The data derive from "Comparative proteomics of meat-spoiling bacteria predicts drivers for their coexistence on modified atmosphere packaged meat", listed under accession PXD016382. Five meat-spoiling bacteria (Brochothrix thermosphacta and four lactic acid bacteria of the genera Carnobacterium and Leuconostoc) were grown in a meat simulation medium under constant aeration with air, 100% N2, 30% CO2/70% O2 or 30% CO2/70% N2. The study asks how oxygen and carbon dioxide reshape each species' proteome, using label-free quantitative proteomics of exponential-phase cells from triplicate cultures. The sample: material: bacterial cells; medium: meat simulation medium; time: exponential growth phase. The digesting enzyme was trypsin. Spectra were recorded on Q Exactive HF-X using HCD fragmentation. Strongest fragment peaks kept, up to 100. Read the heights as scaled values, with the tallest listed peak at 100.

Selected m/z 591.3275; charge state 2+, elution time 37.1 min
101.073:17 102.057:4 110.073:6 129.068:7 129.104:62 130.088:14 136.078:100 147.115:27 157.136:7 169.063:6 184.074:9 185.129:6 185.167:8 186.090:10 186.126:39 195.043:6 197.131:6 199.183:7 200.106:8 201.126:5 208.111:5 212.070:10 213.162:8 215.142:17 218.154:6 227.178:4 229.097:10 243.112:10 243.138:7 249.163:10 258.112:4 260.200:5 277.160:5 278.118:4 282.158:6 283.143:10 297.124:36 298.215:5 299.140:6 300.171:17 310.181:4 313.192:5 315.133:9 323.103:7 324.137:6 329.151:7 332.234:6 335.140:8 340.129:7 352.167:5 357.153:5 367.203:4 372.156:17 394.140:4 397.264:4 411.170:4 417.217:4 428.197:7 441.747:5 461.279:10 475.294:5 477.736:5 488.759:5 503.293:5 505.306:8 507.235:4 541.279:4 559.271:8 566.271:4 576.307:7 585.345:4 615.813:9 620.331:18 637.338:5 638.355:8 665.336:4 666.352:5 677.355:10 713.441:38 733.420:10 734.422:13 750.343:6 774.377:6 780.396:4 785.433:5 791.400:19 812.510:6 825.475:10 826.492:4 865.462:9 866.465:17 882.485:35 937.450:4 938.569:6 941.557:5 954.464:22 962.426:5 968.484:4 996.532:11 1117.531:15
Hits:
  GKNPFYSAVAK, 99%
Elemental formula: C55H84N14O15
Monoisotopic mass: 1180.6241 Da
Explained intensity: 36%
Bonds covered: 7 of 10
Organism: Carnobacterium maltaromaticum
Measured neutral mass: 1180.640 Da
Labelled peaks: 129.10 y1-H2O, 130.09 y1-NH3, 136.08 Y immonium, 147.12 y1, 186.13 b2, 201.13 y2-NH3, 218.15 y2, 282.16 b3-H2O, 283.14 b3-NH3, 300.17 b3, 441.75 y8^2+, 475.29 y5, 566.27 internal PFYSA, 638.36 y6, 665.34 internal PFYSAV, 785.43 y7, 865.46 y8-NH3, 882.49 y8, 996.53 y9
Likely interfering peptide: NNQAILYYNTDEGKK/3 at m/z 590.97, with 229.10 b2, 332.23 y3, 428.20 b4, 461.28 y4, 541.28 b5, 576.31 y5, 677.36 y6, 791.40 y7, 954.46 y8, 1117.53 y9